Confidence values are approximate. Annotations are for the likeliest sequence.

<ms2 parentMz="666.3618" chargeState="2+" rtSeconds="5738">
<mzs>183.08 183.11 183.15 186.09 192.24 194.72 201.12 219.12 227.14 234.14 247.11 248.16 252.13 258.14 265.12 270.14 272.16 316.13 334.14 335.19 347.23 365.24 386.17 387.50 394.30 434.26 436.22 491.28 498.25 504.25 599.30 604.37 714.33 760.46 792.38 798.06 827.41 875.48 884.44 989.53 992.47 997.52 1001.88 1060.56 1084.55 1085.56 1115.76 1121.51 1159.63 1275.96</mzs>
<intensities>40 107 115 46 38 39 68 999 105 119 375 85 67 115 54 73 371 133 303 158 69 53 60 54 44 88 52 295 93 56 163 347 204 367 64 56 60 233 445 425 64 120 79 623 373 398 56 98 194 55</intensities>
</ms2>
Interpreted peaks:
- 234.14: y2 +SK
- 347.23: y3 +L
- 434.26: y4 +S
- 491.28: y5 +G
- 604.37: y6 +L
- 760.46: y8 +GV
- 875.48: y9 +D
- 989.53: y10 +N
- 1060.56: y11 +A
- 1159.63: y12 +V
- 272.16: b3 +TAV
- 258.14: internal LGS
- 386.17: internal NDGV
Best candidate: TAVANDGVLGSLSK - confident
Precursor mass error: -0.1 ppm | Intensity explained: 38% | Cleavages seen: 10 of 13 | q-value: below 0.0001 | Species: Chlorobaculum tepidum | Precursor neutral mass: 1330.709 Da | Residues whose order the peaks leave open: T1-A2, G7-V8, S13-K14
Probable second peptide in the scan: M[Oxidation]VSLGIDTYSTK (2+), giving b2 247.11, y2 248.16, b3 334.14, y3 335.19, y4 498.25, b5 504.25, y5 599.30, y6 714.33, y7 827.41, y8 884.44, y9 997.52, y10 1084.55

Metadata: The sample material stems from Chlorobaculum tepidum TLS. Recorded for this sample: material: whole cell lysate; time: 20 hours post incubation. Digestion enzyme: trypsin. Fragmentation technique: HCD.